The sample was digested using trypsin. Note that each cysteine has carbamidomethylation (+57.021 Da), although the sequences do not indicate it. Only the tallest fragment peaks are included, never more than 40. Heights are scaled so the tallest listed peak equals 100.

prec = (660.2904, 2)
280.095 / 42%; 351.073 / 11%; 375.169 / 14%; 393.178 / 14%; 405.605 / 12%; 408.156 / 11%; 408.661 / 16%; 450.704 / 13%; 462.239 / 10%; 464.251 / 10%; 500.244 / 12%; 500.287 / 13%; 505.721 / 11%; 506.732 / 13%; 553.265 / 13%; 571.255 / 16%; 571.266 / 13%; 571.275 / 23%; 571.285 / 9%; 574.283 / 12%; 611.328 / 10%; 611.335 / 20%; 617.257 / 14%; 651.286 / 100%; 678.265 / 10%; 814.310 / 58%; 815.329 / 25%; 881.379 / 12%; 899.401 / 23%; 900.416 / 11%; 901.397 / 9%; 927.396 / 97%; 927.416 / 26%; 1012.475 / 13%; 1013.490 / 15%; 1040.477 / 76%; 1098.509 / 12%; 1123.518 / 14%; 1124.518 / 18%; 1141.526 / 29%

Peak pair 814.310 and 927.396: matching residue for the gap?
Observed 113.086, residue mass 113.084, matched to leucine or isoleucine (L/I).

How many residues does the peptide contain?
Residue count: 10.

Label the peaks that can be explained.
y2 280.095, y3 393.178, b4 500.244, b5 571.285, b6 814.310, b7 927.396, b8 1040.477, b9 1141.526, b9++ 571.266, y3-H2O 375.169, b5-H2O 553.265, b9-H2O 1123.518, a7 899.401, prec-H2O++ 651.286, b9-H2O isotope 1124.518

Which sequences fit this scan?
RVEDAY(ph)ILTC (almost certain, 99%)

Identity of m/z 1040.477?
The ion b8 accounts for m/z 1040.477: the first 8 residues (RVEDAYIL), charge 1+.

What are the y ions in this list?
y2 and y3.

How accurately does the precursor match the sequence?
Taking 660.2887 as the calculated m/z, the error equals +2.6 ppm.

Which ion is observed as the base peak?
m/z 651.286 is assigned as prec-H2O++, that is, the whole peptide after loss of water.